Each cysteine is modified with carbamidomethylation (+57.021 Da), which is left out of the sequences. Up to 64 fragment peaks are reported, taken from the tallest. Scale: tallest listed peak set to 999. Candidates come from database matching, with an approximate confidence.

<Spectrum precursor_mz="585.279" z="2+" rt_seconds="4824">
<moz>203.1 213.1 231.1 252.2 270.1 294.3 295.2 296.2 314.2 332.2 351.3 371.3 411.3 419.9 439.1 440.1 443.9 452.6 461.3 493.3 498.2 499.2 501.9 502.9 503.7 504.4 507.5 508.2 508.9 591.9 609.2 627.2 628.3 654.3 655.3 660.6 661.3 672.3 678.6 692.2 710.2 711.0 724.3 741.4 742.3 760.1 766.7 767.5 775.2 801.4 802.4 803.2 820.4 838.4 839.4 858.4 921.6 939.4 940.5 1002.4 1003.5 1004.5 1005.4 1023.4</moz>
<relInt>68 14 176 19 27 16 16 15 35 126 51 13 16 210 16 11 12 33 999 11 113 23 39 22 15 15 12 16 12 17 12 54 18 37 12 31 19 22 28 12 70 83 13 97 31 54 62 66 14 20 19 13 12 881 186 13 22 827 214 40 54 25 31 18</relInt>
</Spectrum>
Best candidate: TETPNEFGFK [99%]
Elemental formula: C53H76N12O18; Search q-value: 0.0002; Source protein: Phenol 2-monooxygenase (Bd2437, Q6MKF7); Protein positions: 29-38; Protein's organism: Bdellovibrio bacteriovorus; Precursor neutral mass: 1168.543 Da; Order not fixed by the main ion series: T1-E2, G8-K10
Peak annotations: a2+ 203.1 | b2+ 231.1 | b3+ 332.2 | y3+ 351.3 | y7++ 419.9 | y8-H2O++ 461.3 | y4+ 498.2 | y4+ M+1 499.2 | y5+ 627.2 | y5+ M+1 628.3 | b6-H2O+ 654.3 | b6+ 672.3 | y6+ 741.4 | y6+ M+1 742.3 | b7-H2O+ 801.4 | y7+ 838.4 | y7+ M+1 839.4 | y8+ 939.4 | y8+ M+1 940.5 | b9-H2O+ 1005.4

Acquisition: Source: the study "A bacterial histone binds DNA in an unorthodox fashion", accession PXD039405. Experimental condition: organism: Bdellovibrio bacteriovorus; material: cells; extract: sucrose gradient top fraction (soluble cytosolic proteins); method: LTQ Orbitrap Velos, CID, 120 min stepped gradient. The digestion used trypsin. Fragmentation type: CID. Fragment tolerance: 0.5 m/z.